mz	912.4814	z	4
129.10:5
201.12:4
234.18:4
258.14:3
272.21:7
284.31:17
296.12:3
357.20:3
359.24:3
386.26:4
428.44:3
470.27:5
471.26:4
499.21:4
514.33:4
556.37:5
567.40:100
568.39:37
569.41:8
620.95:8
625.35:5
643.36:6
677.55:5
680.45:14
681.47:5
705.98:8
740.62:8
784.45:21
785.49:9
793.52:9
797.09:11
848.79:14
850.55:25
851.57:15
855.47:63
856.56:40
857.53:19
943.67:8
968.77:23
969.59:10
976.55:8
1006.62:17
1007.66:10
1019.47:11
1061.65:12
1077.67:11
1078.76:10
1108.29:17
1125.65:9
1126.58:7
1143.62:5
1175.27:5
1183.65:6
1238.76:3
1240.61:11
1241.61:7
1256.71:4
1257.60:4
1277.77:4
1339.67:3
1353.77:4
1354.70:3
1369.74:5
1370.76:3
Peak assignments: y2 +PR at 272.21 | y4 +PT at 470.27 | y5 +P at 567.40 | y5++ at 284.31 | y6 +L at 680.45 | y7 +L at 793.52 | y8 +G at 850.55 | y10 +GV at 1006.62 | y11 +A at 1077.67 | y13 +SL at 1277.77 | y21++ at 968.77 | b4 at 514.33 | b6++ +QA at 357.20 | b7 +A at 784.45 | b8 +A at 855.47 | b8++ at 428.44 | b11 +PSS at 1126.58 | b12 +G at 1183.65 | b13 +G at 1240.61 | b13++ at 620.95 | b14 +L at 1353.77 | b14++ at 677.55 | b15++ +G at 705.98 | b5-NH3 at 625.35 | a1 at 129.10 | b22++ or y22++ at 1019.47 | y5 isotope at 568.39 | y6 isotope at 681.47 | b7 isotope at 785.49 | y8 isotope at 851.57 | b8 isotope at 856.56 | y10 isotope at 1007.66 | b13 isotope at 1241.61 | b14 isotope at 1354.70
Match: RLEDQAAAPSSGGLGSLTPSAAGSTSSLAGVGLLPPTPR
Est. probability: 0.99
Could also be: -
Formula: C155H260N46O55
Monoisotopic mass: 3645.8962 Da
Share of listed intensity explained: 71%
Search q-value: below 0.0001
Source protein: KN motif and ankyrin repeat domain-containing protein 2 (Kank2, Q8BX02)
Organism: Mus musculus
Measured neutral mass: 3645.896 Da
Order not shown by the fragments: R1-D4, Q5-A6, P9-S11, S16-T18, P19-S26, S27-L28, G30-V31, P36-T37, P38-R39

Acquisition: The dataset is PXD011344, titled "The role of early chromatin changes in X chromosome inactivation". The sample analysed here came from Mus musculus. The sample: strain: TX1072 female embryonic stem cell line or derived clone; material: embryonic stem cell nuclear extract; extract: anti-FLAG immunoprecipitation, on-bead digest. Peptides were generated by digestion with trypsin. Instrument and fragmentation method: Orbitrap Fusion, HCD. Low-resolution MS/MS; allow 0.5 m/z on fragment masses.